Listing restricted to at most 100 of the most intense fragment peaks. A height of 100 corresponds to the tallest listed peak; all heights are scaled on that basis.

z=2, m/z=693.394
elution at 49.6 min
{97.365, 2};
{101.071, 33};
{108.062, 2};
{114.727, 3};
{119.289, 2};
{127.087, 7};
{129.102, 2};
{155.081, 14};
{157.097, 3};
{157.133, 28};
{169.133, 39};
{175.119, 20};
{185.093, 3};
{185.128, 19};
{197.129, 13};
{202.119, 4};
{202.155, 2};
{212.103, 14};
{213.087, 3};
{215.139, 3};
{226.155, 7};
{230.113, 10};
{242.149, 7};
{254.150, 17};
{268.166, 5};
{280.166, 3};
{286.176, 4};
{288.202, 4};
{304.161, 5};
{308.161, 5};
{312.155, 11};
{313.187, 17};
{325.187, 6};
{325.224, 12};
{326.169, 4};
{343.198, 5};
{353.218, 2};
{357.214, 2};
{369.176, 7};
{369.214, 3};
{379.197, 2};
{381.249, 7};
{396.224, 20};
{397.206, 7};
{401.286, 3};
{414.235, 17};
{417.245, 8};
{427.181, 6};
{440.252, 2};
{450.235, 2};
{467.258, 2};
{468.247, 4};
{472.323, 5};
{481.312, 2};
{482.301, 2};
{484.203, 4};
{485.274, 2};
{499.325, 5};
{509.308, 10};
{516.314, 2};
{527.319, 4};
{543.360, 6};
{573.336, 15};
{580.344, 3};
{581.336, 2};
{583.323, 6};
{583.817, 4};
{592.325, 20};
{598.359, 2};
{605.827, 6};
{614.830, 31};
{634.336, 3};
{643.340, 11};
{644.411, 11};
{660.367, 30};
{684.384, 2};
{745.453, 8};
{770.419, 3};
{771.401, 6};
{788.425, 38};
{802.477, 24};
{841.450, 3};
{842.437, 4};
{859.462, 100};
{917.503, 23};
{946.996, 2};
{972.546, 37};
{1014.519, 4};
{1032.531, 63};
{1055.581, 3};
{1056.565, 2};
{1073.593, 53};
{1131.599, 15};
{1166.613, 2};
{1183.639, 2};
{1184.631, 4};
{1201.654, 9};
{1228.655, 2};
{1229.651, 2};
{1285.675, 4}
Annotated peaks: y1 175.119 | y2 304.161 | y3 417.245 | y4 516.314 | y5 573.336 | y6 660.367 | y7 788.425 | y8 859.462 | y9 972.546 | y10 1073.593 | y11 1201.654 | b2 185.128 | b3 313.187 | b4 414.235 | b5 527.319 | b6 598.359 | y6-NH3 643.340 | y7-H2O 770.419 | y7-NH3 771.401 | y8-H2O 841.450 | y8-NH3 842.437 | y10-H2O 1055.581 | y10-NH3 1056.565 | y11-H2O 1183.639 | y11-NH3 1184.631 | y11-H2O^2 592.325 | b4-H2O 396.224 | b4-NH3 397.206 | b5-H2O 509.308 | b6-H2O 580.344 | a2 157.133 | a5 499.325 | precursor-H2O^2 684.384 | internal-TL-H2O 197.129 | internal-QT-CO 202.119 | internal-QT-H2O 212.103 | internal-TL 215.139 | internal-QT 230.113 | internal-LQ 242.149 | internal-TLA-H2O 268.166 | internal-TLA 286.176 | internal-LQT-H2O 325.187 | internal-LQT 343.198 | internal-SGVL 357.214 | imm(Q) 101.071
Suggested sequence: ALQTLAQSGVLER
Match confidence: confident
Alternative assignments: nothing close
Calculated mass: 1384.7674 Da
Matched intensity: 59%
Backbone bonds with an ion: 11 of 12
From protein: Transcriptional regulator, GntR family (Pden_2105, A1B3V3)
Position in protein: 68-80
Taxon: Paracoccus denitrificans
Measured neutral mass: 1384.773 Da
Looks chimeric with: VGPVDDGTTAALIR, charge 2, m/z 692.87; its peaks: b2 157.097 | b3 254.150 | y2 288.202 | b4 353.218 | y3 401.286 | b5 468.247 | y4 472.323 | y5 543.360 | y6 644.411 | y7 745.453 | y8 802.477 | y9 917.503 | y10 1032.531 | y11 1131.599 | y12 1228.655 | y13 1285.675

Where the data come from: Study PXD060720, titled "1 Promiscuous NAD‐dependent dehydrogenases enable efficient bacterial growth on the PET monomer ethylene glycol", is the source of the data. Source organism: Paracoccus denitrificans SD1. enzyme=trypsin. Data were collected with HCD fragmentation on Orbitrap Exploris 480.